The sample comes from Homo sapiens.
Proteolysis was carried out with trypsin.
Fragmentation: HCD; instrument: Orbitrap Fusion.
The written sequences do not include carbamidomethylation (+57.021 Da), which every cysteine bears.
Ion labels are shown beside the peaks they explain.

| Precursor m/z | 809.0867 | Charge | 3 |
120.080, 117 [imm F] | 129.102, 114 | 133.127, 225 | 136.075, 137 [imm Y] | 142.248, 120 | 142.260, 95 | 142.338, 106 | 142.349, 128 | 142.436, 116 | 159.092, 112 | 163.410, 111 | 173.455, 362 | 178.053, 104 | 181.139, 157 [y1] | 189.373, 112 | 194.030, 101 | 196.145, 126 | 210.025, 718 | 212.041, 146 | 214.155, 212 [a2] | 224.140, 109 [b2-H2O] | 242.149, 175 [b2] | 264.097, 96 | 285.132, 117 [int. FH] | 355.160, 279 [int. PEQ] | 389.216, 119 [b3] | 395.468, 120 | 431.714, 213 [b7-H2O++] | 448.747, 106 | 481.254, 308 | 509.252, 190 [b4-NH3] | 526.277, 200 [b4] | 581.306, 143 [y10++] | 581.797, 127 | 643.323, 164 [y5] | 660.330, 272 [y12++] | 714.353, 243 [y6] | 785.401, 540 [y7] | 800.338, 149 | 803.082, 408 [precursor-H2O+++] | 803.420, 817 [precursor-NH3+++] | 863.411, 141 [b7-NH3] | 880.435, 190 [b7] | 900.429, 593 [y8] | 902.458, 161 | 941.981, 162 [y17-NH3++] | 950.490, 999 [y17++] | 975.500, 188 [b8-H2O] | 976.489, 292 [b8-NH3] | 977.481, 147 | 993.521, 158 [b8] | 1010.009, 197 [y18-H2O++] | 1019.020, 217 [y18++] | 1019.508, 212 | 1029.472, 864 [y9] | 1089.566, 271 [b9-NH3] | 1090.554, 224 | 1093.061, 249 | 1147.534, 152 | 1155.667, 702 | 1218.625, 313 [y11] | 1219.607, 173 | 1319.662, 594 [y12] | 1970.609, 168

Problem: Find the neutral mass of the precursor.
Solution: Take the m/z, subtract 1.00728, multiply what remains by 3, and you get 2424.238 Da.

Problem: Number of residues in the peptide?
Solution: Its length is 21 residues.

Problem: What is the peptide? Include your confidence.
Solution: QLFHPEQLITGK[Label:2H(4)]EDAANNYAR[Label:13C(6)] - confident, 99%

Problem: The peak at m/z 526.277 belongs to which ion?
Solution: m/z 526.277 is due to b4, that is, the first 4 residues (QLFH), charge 1+.

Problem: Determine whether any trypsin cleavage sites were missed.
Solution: Zero missed sites.

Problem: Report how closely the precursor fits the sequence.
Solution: Error in ppm: -2.0 (calculated m/z 809.0883).